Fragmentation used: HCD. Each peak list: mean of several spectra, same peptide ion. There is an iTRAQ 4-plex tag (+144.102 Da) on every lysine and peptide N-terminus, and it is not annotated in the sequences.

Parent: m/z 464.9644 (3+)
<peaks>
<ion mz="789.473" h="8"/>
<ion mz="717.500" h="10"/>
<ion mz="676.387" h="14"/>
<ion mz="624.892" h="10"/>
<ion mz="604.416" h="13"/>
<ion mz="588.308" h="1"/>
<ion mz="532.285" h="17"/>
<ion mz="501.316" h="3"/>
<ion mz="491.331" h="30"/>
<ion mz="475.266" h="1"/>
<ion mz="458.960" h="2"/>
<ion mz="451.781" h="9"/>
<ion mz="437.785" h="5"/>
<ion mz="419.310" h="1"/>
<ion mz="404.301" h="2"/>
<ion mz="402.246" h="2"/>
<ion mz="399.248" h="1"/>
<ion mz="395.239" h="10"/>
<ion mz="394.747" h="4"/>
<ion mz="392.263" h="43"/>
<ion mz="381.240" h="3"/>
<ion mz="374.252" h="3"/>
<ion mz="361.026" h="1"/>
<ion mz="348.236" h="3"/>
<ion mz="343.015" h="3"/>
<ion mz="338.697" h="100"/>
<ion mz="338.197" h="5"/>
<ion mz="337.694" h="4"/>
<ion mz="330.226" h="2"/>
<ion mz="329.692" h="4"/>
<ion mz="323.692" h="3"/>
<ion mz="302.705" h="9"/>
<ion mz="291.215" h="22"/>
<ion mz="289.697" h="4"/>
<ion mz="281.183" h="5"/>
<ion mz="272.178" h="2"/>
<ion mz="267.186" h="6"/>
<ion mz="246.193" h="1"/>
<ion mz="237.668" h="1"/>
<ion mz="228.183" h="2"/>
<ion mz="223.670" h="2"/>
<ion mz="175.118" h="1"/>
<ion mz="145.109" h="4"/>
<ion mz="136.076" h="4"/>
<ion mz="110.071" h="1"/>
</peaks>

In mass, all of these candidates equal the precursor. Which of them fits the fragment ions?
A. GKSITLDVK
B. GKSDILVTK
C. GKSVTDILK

B, which is GKSDILVTK. How many b and y ions does each candidate match? 3 for A, 13 for B and 5 for C.

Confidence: 0.99
What each peak is: 145.109 = whole tag, 237.668 = b2++, 272.178 = b3-H2O++, 281.183 = b3++, 291.215 = y1, 329.692 = b4-H2O++, 338.697 = b4++, 374.252 = y2-H2O, 392.263 = y2, 395.239 = b5++, 451.781 = b6++, 458.960 = precursor-H2O+++, 475.266 = int KSD, 491.331 = y3, 501.316 = b7++, 604.416 = y4, 676.387 = b4, 717.500 = y5, 789.473 = b5